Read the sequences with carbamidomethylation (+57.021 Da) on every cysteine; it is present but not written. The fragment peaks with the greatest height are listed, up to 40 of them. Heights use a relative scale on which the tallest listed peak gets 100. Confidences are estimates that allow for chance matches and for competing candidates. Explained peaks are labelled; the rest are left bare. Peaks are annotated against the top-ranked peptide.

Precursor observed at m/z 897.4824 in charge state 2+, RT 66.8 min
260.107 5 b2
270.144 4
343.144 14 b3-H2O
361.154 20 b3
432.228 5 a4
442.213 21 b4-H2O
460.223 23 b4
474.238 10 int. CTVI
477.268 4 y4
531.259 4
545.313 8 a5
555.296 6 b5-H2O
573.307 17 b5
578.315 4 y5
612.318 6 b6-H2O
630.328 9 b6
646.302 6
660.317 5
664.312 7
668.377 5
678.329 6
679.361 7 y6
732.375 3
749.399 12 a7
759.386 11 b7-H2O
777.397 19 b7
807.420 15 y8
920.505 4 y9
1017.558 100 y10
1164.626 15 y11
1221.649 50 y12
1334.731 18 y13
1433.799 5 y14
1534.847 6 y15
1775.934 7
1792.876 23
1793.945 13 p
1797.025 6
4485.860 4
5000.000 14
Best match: VCTVIGFPLGATTTQTK (near certain)
PTMs: only the fixed ones
Molecular formula: C79H132N20O25S
Precursor mass error: +6.1 ppm
Matched intensity: 82%
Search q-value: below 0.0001

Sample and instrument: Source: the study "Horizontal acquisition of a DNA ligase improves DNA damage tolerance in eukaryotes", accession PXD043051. Species sampled: Adineta vaga. Enzyme: trypsin. Source instrument: timsTOF Pro.